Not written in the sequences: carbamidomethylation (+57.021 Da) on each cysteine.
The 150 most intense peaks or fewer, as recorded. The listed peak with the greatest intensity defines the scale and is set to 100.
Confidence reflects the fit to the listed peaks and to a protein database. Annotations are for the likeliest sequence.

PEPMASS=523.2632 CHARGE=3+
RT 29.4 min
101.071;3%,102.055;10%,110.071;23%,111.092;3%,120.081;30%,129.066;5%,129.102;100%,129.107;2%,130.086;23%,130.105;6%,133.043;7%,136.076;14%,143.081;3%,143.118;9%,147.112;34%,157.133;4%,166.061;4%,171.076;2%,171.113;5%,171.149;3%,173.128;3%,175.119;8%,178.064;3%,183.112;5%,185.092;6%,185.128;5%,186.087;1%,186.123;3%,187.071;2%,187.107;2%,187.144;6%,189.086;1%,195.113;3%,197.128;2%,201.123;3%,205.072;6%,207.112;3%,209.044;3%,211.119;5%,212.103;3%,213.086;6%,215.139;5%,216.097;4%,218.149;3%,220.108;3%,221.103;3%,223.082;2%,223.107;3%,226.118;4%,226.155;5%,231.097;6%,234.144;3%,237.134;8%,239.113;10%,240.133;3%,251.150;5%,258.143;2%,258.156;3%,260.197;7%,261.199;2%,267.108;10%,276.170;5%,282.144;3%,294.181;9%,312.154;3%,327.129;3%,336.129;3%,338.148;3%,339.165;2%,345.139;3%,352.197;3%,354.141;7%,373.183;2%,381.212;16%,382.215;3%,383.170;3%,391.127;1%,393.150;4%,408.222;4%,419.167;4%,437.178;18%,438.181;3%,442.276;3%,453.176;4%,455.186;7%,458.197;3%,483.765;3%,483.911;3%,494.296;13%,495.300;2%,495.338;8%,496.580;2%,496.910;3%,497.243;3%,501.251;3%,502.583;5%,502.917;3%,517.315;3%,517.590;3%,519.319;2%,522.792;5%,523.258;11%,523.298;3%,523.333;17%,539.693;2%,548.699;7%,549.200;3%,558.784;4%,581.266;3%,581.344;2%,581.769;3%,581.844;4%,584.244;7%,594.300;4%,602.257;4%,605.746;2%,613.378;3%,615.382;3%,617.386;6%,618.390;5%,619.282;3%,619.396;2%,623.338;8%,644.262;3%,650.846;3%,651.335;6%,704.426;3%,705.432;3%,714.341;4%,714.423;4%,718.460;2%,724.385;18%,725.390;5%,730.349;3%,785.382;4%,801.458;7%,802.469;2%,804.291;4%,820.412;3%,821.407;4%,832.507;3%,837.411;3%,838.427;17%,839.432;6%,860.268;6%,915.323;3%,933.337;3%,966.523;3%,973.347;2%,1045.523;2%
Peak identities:
ion	m/z
y1	147.112
y2	294.181
y3	381.212
y4	494.296
y5	623.338
y6	724.385
y7	838.427
y8	966.523
y8^2	483.765
y11^2	651.335
b2	267.108
b3	354.141
b4	455.186
b5	602.257
b6	730.349
y1-18	129.102
y1-17	130.086
y2-18	276.170
y7-18	820.412
y7-17	821.407
b3-18	336.129
b4-18	437.178
b5-18	584.244
a1	102.055
a2	239.113
p-17^3	517.590
p^3	523.258
internal ST-18	171.076
internal IS-28	173.128
internal IS-18	183.112
internal ST	189.086
internal IS	201.123
internal TE-18	213.086
internal NT	216.097
internal TE	231.097
internal NTE-18	327.129
internal NTE	345.139
Imm-H	110.071
Imm-F	120.081
y1-18+i	130.105
y3+i	382.215
b4-18+i	438.181
y4+i	495.300
y6+i	725.390
y7+i	839.432
Leading candidate: [Formyl]-THSTFKNTEISFK [0.75] or THS[Formyl]TFKNTEISFK [0.10]
The fragments leave the site open.
Neutral mass: 1566.768 Da

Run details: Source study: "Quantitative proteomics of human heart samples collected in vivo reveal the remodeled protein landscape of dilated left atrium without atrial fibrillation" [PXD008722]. The sample analysed here came from Homo sapiens. Recorded for this sample: material: right atrium biopsy; clinical group: mitral valve regurgitation; fraction: 3. Enzyme used for proteolysis: trypsin. Mass spectrometer Q Exactive, fragmentation HCD.